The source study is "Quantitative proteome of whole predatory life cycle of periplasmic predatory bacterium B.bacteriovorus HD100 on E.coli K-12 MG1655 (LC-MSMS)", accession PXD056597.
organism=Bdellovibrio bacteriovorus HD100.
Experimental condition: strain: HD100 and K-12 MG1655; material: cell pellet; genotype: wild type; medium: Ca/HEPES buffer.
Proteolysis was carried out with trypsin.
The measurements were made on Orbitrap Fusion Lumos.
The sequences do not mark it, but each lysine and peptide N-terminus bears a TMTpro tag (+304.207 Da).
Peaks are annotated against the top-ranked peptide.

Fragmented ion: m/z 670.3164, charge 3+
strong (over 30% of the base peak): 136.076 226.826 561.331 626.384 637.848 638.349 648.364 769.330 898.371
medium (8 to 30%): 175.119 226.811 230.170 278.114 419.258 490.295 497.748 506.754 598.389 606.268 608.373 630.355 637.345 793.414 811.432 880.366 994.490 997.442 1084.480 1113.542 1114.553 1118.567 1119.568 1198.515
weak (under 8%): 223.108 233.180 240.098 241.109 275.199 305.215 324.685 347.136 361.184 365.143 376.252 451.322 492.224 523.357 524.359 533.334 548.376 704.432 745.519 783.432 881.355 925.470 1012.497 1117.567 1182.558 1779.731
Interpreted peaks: {"y7": 898.371, "b4": 648.364, "b3": 561.331, "y6": 769.330, "Imm-Y": 136.076, "b2": 490.295, "b4-H2O": 630.355, "y1": 175.119, "y9": 1084.480, "y8": 997.442, "b5": 811.432, "y5": 606.268, "b1": 419.258, "YN internal": 278.114, "b7-H2O": 994.490, "b5-H2O": 793.414, "y7-H2O": 880.366, "y10": 1198.515, "y4": 492.224, "b6": 925.470, "b7": 1012.497, "a3": 533.334, "y3": 361.184, "SYN-H2O internal": 347.136, "a5": 783.432, "intact tag": 305.215, "SYN internal": 365.143}
Assignment: NAASYNSVEYNMADR
Reliability: near certain
Next best: -
Chemical formula: C78[13C]7H130N22[15N]2O30S | Explained intensity: 50% | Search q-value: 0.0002 | From protein: Bdellovibrio beta-sandwich domain-containing protein (Bd1046, Q6MP22) | Organism: Bdellovibrio bacteriovorus | Order not shown by the fragments: A13-D14